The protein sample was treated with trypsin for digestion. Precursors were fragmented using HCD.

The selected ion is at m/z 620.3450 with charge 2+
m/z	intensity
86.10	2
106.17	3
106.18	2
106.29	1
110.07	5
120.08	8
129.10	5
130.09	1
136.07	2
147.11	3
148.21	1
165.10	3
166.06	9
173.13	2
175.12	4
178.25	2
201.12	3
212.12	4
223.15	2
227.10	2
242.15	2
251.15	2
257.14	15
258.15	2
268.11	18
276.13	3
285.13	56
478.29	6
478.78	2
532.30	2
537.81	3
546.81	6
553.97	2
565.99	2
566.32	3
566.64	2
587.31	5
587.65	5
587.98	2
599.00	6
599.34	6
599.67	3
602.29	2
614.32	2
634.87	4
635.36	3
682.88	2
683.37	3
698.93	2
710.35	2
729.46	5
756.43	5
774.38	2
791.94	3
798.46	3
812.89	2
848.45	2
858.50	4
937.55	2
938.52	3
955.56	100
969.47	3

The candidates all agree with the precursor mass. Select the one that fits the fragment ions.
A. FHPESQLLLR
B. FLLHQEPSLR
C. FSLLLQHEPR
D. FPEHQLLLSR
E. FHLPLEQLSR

Answer: A, FHPESQLLLR.

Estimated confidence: very high
Assigned peaks:
955.56: y8+
285.13: b2+
257.14: a2+
120.08: immonium F
478.29: y8++
546.81: y9++
110.07: immonium H
729.46: y6+
175.12: y1+
858.50: y7+
537.81: y9-H2O++
938.52: y8-NH3+
86.10: immonium L/I
937.55: y8-H2O+
227.10: internal PE
242.15: internal QL